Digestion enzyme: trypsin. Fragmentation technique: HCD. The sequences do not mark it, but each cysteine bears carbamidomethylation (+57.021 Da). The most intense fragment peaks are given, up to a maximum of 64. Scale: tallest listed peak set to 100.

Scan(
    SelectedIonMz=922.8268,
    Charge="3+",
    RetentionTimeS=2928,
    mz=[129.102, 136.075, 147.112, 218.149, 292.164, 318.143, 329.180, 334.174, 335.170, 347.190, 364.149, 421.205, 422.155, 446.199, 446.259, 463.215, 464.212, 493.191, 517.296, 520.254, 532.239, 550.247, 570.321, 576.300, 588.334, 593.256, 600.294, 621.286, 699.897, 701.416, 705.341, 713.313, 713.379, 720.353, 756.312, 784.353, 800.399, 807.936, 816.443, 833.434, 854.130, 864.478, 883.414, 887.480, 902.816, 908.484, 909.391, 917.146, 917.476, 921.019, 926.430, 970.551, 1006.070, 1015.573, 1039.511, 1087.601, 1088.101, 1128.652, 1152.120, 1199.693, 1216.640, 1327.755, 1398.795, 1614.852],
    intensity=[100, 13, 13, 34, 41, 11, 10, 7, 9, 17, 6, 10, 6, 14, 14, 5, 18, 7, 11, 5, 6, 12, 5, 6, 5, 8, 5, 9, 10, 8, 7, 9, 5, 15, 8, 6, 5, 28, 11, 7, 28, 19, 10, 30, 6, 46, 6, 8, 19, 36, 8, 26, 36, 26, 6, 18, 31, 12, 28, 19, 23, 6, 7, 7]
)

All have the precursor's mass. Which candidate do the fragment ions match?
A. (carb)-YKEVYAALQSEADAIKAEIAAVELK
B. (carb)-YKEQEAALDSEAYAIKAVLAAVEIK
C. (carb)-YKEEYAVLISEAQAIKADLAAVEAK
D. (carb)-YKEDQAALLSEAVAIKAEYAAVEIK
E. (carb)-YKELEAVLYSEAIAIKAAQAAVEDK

(carb)-YKEEYAVLISEAQAIKADLAAVEAK, labeled C. Per candidate, the matched b and y ions number 5 for A, 6 for B, 32 for C, 6 for D and 11 for E.

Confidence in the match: confident, 98%
Peak assignments:
129.102 → y1-H2O
136.075 → imm. Y
147.112 → y1
218.149 → y2
318.143 → b2-NH3
329.180 → y3-H2O
334.174 → YAV internal
335.170 → b2
347.190 → y3
364.149 → EYA internal
422.155 → EEY internal
446.199 → b3-H2O
446.259 → y4
463.215 → EYAV internal
464.212 → b3
493.191 → EEYA internal
517.296 → y5
520.254 → b8(2+)
550.247 → KEEY internal
570.321 → y6-H2O
588.334 → y6
593.256 → b4
699.897 → y14(2+)
701.416 → y7
720.353 → b12(2+)
756.312 → b5
807.936 → y16(2+)
816.443 → y8
854.130 → y24(3+)
864.478 → y17(2+)
887.480 → y9
909.391 → b7-NH3
917.146 → p-NH3(3+)
917.476 → p-NH3(3+)+i
921.019 → y18(2+)
926.430 → b7
970.551 → y19(2+)
1006.070 → y20(2+)
1015.573 → y10
1039.511 → b8
1087.601 → y21(2+)
1088.101 → y21(2+)+i
1128.652 → y11
1152.120 → y22(2+)
1199.693 → y12
1216.640 → y23(2+)
1327.755 → y13
1398.795 → y14
1614.852 → y16